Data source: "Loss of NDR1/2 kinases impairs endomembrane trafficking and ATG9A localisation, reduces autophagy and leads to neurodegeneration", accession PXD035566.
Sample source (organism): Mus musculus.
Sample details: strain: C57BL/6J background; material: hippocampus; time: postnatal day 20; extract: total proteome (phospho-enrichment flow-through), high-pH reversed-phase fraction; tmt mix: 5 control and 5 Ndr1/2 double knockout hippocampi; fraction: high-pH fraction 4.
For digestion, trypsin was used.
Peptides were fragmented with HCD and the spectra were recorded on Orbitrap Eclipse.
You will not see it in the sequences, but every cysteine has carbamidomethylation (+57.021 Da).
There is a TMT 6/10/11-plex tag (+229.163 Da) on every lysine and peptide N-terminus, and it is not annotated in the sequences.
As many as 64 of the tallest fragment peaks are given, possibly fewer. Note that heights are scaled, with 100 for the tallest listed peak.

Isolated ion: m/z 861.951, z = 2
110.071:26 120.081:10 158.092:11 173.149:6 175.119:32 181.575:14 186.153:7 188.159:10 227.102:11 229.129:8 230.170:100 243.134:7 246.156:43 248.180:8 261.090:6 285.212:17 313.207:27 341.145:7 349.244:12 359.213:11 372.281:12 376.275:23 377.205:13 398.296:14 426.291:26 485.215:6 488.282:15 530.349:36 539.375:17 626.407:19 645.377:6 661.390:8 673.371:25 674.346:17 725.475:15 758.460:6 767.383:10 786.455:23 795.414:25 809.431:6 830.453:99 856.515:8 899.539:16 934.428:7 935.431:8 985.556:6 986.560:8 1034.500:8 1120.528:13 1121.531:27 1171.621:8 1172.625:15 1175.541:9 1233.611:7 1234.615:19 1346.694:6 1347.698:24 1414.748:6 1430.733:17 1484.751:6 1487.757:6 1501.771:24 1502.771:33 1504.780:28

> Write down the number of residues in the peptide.
It has 13 residues.

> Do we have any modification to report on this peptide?
Yes, as follows: oxidation on M1.

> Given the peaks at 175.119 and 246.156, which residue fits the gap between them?
Between the peaks lies a gap of 71.037, matching alanine (A), for which the residue mass is 71.037.

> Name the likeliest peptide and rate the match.
M(ox)LLSVMEGELEAR
Match probability: 0.99

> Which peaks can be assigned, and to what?
230.170: tag ion, 246.156: y2, 175.119: y1, 426.291: b2-CH4SO, 626.407: b4-CH4SO, 539.375: b3-CH4SO, 674.346: y6, 488.282: y4, 725.475: b5-CH4SO, 1120.528: y10, 377.205: b1, 158.092: y1-NH3, 1171.621: b9-CH4SO, 935.431: y8 13C, 229.129: y2-NH3, 856.515: b6-CH4SO, 934.428: y8, 1233.611: y11, 1346.694: y12, 985.556: b7-CH4SO

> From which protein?
Cortactin-binding protein 2 (Cttnbp2, B9EJA2), residues 43 to 55.

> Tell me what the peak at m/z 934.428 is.
The ion y8 accounts for m/z 934.428: the last 8 residues (MEGELEAR), charge 1+.